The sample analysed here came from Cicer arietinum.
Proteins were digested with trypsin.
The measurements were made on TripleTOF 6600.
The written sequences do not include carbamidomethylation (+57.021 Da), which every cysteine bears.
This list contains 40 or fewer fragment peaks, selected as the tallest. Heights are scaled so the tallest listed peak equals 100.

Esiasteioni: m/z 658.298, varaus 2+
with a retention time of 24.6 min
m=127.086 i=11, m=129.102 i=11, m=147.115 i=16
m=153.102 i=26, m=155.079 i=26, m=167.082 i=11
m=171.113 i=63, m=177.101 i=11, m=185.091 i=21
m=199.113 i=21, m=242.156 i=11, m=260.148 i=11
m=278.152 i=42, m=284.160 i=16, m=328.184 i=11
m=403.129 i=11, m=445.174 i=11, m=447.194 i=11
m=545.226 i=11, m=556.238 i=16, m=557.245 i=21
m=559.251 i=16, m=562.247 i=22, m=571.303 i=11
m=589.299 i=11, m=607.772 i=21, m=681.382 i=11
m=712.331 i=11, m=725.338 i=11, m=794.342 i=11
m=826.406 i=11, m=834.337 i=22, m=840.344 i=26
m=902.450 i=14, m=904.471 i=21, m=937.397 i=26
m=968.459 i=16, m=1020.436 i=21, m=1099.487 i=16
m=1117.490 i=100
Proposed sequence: TPPSVYDYDMK
ID confidence: secure
Theoretical neutral mass: 1314.5802 Da
Intensity explained: 50%
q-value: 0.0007
Matched peaks: y1 147.115; y2 278.152; y4 556.238; y6 834.337; y8 1020.436; y9 1117.490; y9++ 559.251; y10++ 607.772; y1-H2O 129.102; y9-H2O 1099.487; a2 171.113; int(PS-H2O) 167.082; int(PS) 185.091; int(PSV) 284.160